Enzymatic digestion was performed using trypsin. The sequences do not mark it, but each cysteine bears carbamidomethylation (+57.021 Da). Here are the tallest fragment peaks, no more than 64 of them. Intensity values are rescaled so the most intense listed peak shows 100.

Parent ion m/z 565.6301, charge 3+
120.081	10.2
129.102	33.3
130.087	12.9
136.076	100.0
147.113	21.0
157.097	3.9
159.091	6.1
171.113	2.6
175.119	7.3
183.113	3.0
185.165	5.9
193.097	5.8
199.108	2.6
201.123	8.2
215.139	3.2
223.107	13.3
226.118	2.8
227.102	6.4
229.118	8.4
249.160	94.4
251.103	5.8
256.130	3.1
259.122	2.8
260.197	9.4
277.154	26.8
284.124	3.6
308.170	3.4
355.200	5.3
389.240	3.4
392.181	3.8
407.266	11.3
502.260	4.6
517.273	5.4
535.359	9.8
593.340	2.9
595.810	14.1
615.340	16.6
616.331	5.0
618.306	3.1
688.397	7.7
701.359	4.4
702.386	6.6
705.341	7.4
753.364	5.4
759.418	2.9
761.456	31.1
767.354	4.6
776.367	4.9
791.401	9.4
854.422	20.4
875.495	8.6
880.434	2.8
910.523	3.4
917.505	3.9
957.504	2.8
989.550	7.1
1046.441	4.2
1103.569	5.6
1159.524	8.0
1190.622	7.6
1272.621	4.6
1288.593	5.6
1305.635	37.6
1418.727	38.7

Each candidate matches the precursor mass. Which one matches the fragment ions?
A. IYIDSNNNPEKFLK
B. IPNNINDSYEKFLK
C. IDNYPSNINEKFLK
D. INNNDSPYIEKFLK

Candidate A. Matching b and y ions: 14 for A, 6 for B, 7 for C and 7 for D.

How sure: 0.99
Peaks accounted for:
120.081: imm(F)
129.102: y1-18
130.087: y1-17
136.076: imm(Y)
147.113: y1
199.108: int. PE-28
201.123: int. ID-28
227.102: int. PE
229.118: int. ID
249.160: a2
260.197: y2
277.154: b2
355.200: int. PEK
392.181: int. YID
407.266: y3
535.359: y4
595.810: y10^2
701.359: y12-17^2
761.456: y6
791.401: y13^2
875.495: y7
989.550: y8
1103.569: y9
1190.622: y10
1305.635: y11
1418.727: y12